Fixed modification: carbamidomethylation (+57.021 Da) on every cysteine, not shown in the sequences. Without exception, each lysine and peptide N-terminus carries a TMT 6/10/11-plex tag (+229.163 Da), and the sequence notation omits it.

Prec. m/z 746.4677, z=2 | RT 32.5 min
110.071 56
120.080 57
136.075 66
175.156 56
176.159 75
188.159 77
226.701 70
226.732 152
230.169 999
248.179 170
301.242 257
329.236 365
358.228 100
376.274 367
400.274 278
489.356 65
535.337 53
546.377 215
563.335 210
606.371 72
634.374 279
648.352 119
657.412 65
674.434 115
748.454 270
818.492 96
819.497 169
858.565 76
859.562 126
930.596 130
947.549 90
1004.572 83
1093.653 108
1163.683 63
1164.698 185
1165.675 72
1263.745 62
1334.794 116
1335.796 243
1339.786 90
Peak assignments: 376.274 -> y1, 489.356 -> y2, 546.377 -> y3, 674.434 -> y4, 1163.683 -> y9, 329.236 -> b1, 400.274 -> b2, 563.335 -> b3, 634.374 -> b4, 818.492 -> b6, 657.412 -> y4-NH3, 301.242 -> a1, 535.337 -> a3, 606.371 -> a4, 136.075 -> Y immonium, 230.169 -> cleaved tag
Ranking:
  VAYALAQGLK	99%
PTMs: only the fixed ones | Bonds covered: 8 of 9 | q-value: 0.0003 | From protein: Triosephosphate isomerase, cytosolic (CTIMC, P48491) | Protein positions: 114-123 | Taxon: Arabidopsis thaliana | Measured neutral mass: 1490.921 Da

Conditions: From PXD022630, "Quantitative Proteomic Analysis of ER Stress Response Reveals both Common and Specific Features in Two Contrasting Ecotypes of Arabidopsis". Species: Arabidopsis thaliana. Conditions of this sample: material: whole seedlings. Proteolytic enzyme: trypsin. The fragmentation method was HCD, and the measurements were made on Q Exactive.